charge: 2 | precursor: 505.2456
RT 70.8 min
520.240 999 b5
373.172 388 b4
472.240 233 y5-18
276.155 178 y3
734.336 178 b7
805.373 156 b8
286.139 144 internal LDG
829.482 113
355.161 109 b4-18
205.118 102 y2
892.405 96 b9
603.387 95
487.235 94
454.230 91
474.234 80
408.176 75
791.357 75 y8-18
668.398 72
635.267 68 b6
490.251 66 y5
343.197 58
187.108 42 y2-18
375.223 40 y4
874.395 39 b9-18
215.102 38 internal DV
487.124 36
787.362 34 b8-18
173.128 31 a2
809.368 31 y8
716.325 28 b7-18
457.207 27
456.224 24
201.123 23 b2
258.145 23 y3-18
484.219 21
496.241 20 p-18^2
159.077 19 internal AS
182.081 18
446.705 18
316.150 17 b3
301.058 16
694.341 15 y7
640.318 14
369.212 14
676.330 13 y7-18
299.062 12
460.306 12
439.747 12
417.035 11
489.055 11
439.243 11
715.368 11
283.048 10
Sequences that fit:
#1 SLDGFDVASV | 0.99
Mods: none | Precursor mass error: +0.3 ppm | Cleavages seen: 8 of 9 | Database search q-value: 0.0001 | Source protein: Perilipin-3 (PLIN3, O60664) | Location: 217-226 | Protein's organism: Homo sapiens
Probable second peptide in the scan: VPVPPLPEY (2+), giving y1 182.081, y3 408.176, b6 603.387, y6 715.368, b8 829.482

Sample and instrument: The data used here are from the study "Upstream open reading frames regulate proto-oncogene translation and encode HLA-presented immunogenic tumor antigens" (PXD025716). Species: Homo sapiens. Recorded for this sample: material: CD34-enriched hematopoietic progenitor cells from mobilized blood; clinical group: benign (no hematological malignancy); extract: HLA class I peptides (W6/32 immunoaffinity); method: nano-LC-MS/MS, Orbitrap Fusion Lumos, CID, positive. Keep in mind that nobody digested this sample with a protease before measuring it. MS/MS fragmentation: CID.